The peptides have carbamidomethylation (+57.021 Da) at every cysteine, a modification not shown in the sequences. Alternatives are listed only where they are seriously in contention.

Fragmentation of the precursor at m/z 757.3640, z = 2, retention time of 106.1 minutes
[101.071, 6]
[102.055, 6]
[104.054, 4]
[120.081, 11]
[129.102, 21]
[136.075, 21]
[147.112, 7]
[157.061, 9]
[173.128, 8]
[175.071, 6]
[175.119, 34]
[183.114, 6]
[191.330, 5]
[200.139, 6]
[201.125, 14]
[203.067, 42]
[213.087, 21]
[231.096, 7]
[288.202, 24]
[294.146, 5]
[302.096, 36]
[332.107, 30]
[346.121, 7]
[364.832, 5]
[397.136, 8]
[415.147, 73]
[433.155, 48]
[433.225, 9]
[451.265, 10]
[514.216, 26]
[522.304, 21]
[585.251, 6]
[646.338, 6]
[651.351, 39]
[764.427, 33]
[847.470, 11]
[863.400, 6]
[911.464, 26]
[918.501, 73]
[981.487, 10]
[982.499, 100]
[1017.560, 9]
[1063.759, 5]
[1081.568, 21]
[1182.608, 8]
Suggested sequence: SDETVAM(ox)IEAYLR
Confidence: 99%
PTMs: oxidation on M7
Molecular formula: C64H104N16O24S
Calculated monoisotopic mass: 1512.7130 Da
Precursor mass error: +0.3 ppm
Cleavages seen: 10 of 12
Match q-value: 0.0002
Residues the ladder does not order: S1-D2, I8-E9
Ion assignments:
  175.12 y1
  288.20 y2
  451.27 y3
  522.30 y4
  764.43 y6
  911.46 y7
  982.50 y8
  1081.57 y9
  1182.61 y10
  203.07 b2
  332.11 b3
  433.16 b4
  847.47 y7-CH4SO
  918.50 y8-CH4SO
  415.15 b4-H2O
  514.22 b5-H2O
  585.25 b6-H2O
  175.07 a2
  173.13 int(TV-CO)
  183.11 int(TV-H2O)
  201.13 int(TV)
  213.09 int(ET-H2O)
  231.10 int(ET)
  346.12 int(DET)
  102.06 Imm-E
  104.05 Imm-M
  136.08 Imm-Y

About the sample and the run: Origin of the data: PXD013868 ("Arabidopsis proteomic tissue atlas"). The sample was sourced from Arabidopsis thaliana. Experimental condition: strain: Columbia-0; genotype: wild type. Protease: trypsin. The instrument in this experiment was Q Exactive HF; ions were fragmented by HCD.